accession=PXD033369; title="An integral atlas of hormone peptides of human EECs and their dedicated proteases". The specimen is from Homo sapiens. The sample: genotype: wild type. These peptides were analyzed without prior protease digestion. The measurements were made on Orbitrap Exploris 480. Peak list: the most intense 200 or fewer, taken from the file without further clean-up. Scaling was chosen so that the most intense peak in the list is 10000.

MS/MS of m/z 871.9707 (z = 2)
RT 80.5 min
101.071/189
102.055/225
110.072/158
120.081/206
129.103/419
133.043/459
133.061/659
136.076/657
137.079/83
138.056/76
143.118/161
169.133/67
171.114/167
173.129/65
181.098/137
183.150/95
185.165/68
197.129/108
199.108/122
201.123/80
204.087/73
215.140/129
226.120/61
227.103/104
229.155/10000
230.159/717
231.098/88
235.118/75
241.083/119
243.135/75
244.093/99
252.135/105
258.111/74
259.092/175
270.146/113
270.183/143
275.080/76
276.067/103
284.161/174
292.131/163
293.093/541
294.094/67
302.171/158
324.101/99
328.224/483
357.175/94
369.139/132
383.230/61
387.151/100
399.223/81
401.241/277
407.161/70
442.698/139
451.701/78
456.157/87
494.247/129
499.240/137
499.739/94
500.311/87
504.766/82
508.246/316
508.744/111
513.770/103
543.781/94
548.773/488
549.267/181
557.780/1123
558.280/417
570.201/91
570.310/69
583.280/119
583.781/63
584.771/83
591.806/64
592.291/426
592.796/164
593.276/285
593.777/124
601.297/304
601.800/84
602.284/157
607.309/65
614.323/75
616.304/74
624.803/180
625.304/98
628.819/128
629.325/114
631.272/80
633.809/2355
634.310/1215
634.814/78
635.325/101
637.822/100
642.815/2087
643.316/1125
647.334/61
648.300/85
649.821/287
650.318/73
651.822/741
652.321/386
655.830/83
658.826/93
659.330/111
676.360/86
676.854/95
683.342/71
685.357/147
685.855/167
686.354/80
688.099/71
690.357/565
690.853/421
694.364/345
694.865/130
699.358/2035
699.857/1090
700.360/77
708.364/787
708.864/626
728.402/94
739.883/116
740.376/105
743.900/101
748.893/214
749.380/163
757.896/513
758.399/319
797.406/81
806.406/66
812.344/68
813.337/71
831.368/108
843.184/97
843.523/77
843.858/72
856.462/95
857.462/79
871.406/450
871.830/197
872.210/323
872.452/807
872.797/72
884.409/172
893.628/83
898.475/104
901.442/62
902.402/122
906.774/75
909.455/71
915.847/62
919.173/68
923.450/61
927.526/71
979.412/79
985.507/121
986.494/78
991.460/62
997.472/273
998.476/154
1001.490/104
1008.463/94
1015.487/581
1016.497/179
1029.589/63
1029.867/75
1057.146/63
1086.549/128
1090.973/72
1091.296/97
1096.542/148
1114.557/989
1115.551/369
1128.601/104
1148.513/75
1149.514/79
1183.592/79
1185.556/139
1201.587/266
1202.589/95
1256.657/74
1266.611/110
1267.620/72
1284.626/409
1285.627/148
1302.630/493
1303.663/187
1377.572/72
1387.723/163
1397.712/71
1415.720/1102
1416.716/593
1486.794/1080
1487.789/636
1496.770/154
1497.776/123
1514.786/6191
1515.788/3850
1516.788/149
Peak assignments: 229.155 is y2 | 328.224 is y3 | 259.092 is b2 | 387.151 is b3 | 831.368 is b8 | 902.402 is b9 | 451.701 is b9^2 | 1015.487 is b10 | 508.246 is b10^2 | 1114.557 is b11 | 557.780 is b11^2 | 1201.587 is b12 | 601.297 is b12^2 | 1302.630 is b13 | 651.822 is b13^2 | 1415.720 is b14 | 708.364 is b14^2 | 1514.786 is b15 | 757.896 is b15^2 | 241.083 is b2-18 | 369.139 is b3-18 | 442.698 is b9-18^2 | 997.472 is b10-18 | 499.240 is b10-18^2 | 1096.542 is b11-18 | 548.773 is b11-18^2 | 549.267 is b11-17^2 | 592.291 is b12-18^2 | 1284.626 is b13-18 | 642.815 is b13-18^2 | 1397.712 is b14-18 | 699.358 is b14-18^2 | 1496.770 is b15-18 | 748.893 is b15-18^2 | 749.380 is b15-17^2 | 102.055 is a1 | 231.098 is a2 | 1387.723 is a14 | 1486.794 is a15 | 169.133 is int(VP-28) | 197.129 is int(VP) | 215.140 is int(TL) | 258.111 is int(EQ) | 284.161 is int(STL-18) | 302.171 is int(STL) | 401.241 is int(LVST) | 101.071 is imm. Q | 230.159 is y2+i | 499.739 is b10-18^2+i | 508.744 is b10^2+i | 558.280 is b11^2+i | 592.796 is b12-18^2+i | 601.800 is b12^2+i | 643.316 is b13-18^2+i | 652.321 is b13^2+i | 699.857 is b14-18^2+i | 700.360 is b14-18^2+2i | 708.864 is b14^2+i | 758.399 is b15^2+i | 998.476 is b10-18+i | 1016.497 is b10+i | 1115.551 is b11+i | 1202.589 is b12+i | 1285.627 is b13-18+i | 1416.716 is b14+i | 1487.789 is a15+i | 1497.776 is b15-18+i | 1515.788 is b15+i | 1516.788 is b15+2i
Matches:
* EEQGGSSRALVSTLVPL: confident
Chemical formula: C74H127N21O27 | Theoretical neutral mass: 1741.9210 Da | Intensity explained: 69% | Backbone bonds with an ion: 10 of 16 | Species: Homo sapiens | Neutral mass: 1741.927 Da | Residues the ladder does not order: G4-R8, P16-L17
Probable second peptide in the scan: GIVEQC(+57.02)C(+57.02)TSIC(+57.02)SLYQLENYC(+57.02)N/3 at m/z 871.04, with 133.061 is y1 | 171.114 is b2 | 270.183 is b3 | 293.093 is y2 | 399.223 is b4 | 456.157 is y3 | 570.201 is y4 | 1148.513 is b10